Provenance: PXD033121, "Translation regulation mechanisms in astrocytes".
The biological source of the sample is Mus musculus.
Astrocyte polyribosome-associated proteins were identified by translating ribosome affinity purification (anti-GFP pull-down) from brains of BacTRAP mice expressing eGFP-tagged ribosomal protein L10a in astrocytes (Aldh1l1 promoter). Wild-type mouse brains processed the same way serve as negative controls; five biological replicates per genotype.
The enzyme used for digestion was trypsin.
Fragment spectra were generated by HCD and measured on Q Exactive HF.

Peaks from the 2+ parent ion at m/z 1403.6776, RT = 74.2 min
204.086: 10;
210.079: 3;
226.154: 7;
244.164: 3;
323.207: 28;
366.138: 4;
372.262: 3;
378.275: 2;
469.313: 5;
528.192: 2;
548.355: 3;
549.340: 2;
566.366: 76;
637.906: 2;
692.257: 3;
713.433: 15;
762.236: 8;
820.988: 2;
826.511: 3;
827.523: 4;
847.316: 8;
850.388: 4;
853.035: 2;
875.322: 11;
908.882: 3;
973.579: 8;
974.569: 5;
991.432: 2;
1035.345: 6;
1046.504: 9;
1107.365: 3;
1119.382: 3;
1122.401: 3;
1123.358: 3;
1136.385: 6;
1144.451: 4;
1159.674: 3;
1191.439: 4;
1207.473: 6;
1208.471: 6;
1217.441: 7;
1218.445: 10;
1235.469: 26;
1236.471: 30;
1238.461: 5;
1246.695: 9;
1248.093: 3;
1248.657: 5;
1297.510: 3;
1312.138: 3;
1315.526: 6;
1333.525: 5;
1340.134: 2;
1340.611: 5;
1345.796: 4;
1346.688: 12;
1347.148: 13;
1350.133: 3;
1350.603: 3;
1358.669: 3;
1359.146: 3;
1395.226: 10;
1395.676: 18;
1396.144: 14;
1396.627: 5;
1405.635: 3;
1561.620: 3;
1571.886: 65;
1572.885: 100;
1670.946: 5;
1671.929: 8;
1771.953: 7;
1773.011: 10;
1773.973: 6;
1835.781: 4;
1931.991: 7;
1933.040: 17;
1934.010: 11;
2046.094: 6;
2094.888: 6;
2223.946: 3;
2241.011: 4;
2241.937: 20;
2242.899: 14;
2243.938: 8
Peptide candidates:
1. GPPC[+57.0215]PPC[+57.0215]PAPEFEGGPSVFLFPPKPK (0.90)
Modifications: carbamidomethylation on C4 and carbamidomethylation on C7
Monoisotopic mass: 2805.3659 Da
Share of listed intensity explained: 16%
Backbone bonds with an ion: 8 of 25
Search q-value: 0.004
Order not fixed by the main ion series: G1-P16, S17-V18, P25-K26
Matched peaks: 226.154 y(2)-H2O; 244.164 y(2); 372.262 y(3); 469.313 y(4); 549.340 y(5)-NH3; 566.366 y(5); 713.433 y(6); 826.511 y(7); 973.579 y(8); 1159.674 y(10); 2241.011 b(21)